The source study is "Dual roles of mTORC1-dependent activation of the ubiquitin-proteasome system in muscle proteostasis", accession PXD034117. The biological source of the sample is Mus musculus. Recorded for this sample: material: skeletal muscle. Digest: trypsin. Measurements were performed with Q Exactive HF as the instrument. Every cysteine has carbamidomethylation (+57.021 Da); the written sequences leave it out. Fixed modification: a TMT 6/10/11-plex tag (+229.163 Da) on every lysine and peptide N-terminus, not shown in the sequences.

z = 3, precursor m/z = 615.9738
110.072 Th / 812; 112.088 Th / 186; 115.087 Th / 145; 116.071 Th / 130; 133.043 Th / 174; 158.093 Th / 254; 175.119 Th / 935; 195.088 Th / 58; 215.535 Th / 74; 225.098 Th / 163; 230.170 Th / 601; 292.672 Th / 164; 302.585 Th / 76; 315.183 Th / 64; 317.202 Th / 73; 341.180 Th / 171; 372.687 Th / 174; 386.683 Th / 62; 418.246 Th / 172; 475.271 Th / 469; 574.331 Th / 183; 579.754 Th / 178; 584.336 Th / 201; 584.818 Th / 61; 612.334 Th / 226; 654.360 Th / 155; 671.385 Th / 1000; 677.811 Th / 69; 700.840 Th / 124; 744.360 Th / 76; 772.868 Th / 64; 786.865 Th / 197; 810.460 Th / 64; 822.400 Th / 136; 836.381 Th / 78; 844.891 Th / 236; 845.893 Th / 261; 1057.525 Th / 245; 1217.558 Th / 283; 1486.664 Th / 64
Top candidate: STGHCSCRPGVSGVR - confident, 99%
Mods: only the fixed ones
Precursor error: +3.2 ppm
Bonds covered: 9 of 14
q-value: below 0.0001
Protein: Laminin subunit beta-2 (Lamb2, Q61292)
Residues: 1159-1173
Measured neutral mass: 1844.900 Da
Order taken from the database: S6-R8, G10-G13
Peak assignments: y1 at 175.119, y6 at 574.331, y7 at 671.385, b1 at 317.202, b2 at 418.246, b3 at 475.271, b4 at 612.334, b5++ at 386.683, b13++ at 786.865, y1-NH3 at 158.093, y7-NH3 at 654.360, y8-NH3 at 810.460, y10-NH3 at 1057.525, y11-NH3 at 1217.558, y12-NH3++ at 677.811, b8-NH3++ at 579.754, a4 at 584.336, internal GH at 195.088, internal PGVS at 341.180, Imm-H at 110.072, Imm-R-NH3 at 112.088, Imm-C(cam) at 133.043, tag ion at 230.170